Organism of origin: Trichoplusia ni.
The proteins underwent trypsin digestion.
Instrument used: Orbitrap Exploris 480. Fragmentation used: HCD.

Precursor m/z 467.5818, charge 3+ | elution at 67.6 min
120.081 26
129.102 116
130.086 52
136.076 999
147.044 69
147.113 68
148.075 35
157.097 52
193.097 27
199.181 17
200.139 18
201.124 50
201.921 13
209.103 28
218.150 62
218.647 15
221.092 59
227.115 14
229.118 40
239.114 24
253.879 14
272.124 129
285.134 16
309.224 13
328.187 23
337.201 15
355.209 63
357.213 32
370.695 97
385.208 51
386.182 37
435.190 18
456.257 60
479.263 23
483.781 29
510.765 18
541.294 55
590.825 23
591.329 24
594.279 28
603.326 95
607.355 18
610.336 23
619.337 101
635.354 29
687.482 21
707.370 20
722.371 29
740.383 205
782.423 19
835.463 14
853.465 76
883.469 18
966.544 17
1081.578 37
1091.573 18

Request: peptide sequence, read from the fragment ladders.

The precursor m/z of 467.5818 at charge 3+ translates to a neutral mass of 1399.724 Da.

y series, read from the C-terminus, beginning at water plus a proton (19.018):
y1 147.113: +128.095 = K
y2 218.150: +71.037 = A
y3 355.209: +137.059 = H
y4 456.257: +101.048 = T
y5 603.326: +147.069 = F
y6 740.383: +137.057 = H
y7 853.465: +113.082 = L/I
y8 966.544: +113.079 = L/I
y9 1081.578: +115.034 = D
What remains between the final y ion and the whole peptide (MH+)? 319.15 = a gap (could be R + Y, in either order)

Series: b; read from: N-terminus; start: a proton (1.007):
b2 221.092: +220.085 = a gap (could be G + Y, in either order)
b4 435.190: +214.098 = a gap (could be D + V, in either order)

Across the two ladders, b 221.092 to the complement of y 1081.578: 99.07 = V

Together the steps give <gap 220.085>VDLLHFTHAK, with each open stretch written as its mass. Leu and Ile weigh the same, so both are written L.

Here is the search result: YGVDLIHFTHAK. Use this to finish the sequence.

220.085 = YG (calculated 220.085)
Its calculated mass is 1399.725 Da, and the precursor gives 1399.724.

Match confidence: 99%
What each peak is: 120.081 = F immonium | 129.102 = y1-H2O | 130.086 = y1-NH3 | 136.076 = Y immonium | 147.113 = y1 | 157.097 = internal GV | 193.097 = a2 | 200.139 = y2-H2O | 201.124 = y2-NH3 | 209.103 = internal HA | 218.150 = y2 | 221.092 = b2 | 229.118 = internal DL | 239.114 = internal TH | 272.124 = internal GVD | 285.134 = internal HF | 328.187 = internal VDL | 355.209 = y3 | 370.695 = y6^2 | 385.208 = internal GVDL | 386.182 = internal HFT | 435.190 = b4 | 456.257 = y4 | 479.263 = internal DLIH | 483.781 = y8^2 | 541.294 = y9^2 | 590.825 = y10^2 | 591.329 = y10^2 M+1 | 603.326 = y5 | 610.336 = y11-H2O^2 | 619.337 = y11^2 | 722.371 = y6-H2O | 740.383 = y6 | 835.463 = y7-H2O | 853.465 = y7 | 966.544 = y8 | 1081.578 = y9